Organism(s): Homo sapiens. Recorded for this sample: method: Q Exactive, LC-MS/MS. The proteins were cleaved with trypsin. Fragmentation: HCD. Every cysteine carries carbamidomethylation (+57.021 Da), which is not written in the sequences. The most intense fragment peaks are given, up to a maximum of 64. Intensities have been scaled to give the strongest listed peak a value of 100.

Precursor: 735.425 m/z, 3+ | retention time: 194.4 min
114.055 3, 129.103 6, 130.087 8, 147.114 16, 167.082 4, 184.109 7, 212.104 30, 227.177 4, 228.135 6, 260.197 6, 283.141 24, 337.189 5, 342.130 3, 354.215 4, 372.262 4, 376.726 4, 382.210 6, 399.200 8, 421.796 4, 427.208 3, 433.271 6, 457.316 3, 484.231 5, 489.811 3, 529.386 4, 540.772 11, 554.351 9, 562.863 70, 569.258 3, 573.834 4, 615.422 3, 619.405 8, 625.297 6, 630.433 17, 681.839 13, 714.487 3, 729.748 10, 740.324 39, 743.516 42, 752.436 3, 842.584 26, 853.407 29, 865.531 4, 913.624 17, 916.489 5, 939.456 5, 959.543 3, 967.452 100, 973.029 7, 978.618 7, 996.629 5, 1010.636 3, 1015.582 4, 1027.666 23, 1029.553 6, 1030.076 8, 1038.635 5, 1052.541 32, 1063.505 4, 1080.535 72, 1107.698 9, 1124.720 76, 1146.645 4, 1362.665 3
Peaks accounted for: 147.114 y1 +K, 260.197 y2 +I, 529.386 y4 +RI, 630.433 y5 +T, 743.516 y6 +I, 372.262 y6^2, 842.584 y7 +V, 421.796 y7^2, 913.624 y8 +A, 457.316 y8^2, 1027.666 y9 +N, 1124.720 y10 +P, 562.863 y10^2, 619.405 y11^2 +L, 114.055 b1 +[+42.0106]-A, 399.200 b3 +ER, 625.297 b5 +PE, 740.324 b6 +D, 853.407 b7 +L, 427.208 b7^2, 967.452 b8 +N, 484.231 b8^2, 1080.535 b9 +L, 540.772 b9^2, 1362.665 b12 +PNA, 681.839 b12^2, 916.489 b16^2, 973.029 b17^2 +I, 129.103 y1-18, 130.087 y1-17, 1010.636 y9-17, 1107.698 y10-17, 554.351 y10-17^2, 1063.505 b9-17, 939.456 a8, 1052.541 a9, 729.748 p-17^3, 184.109 int. PN-28, 212.104 int. PN, 227.177 int. II, 228.135 int. LN, 283.141 int. PNA, 342.130 int. PED, 382.210 int. PNAV, 569.258 int. PEDLN
Hits:
- [+42.0106]-AERPEDLNLPNAVITRIIK (99%)
Formula: C97H166N28O30
Theoretical neutral mass: 2203.2325 Da
Cleavages seen: 16 of 18
Protein: DNA polymerase epsilon subunit 3 (POLE3, Q9NRF9)
Residues: 2-20
Organism: Homo sapiens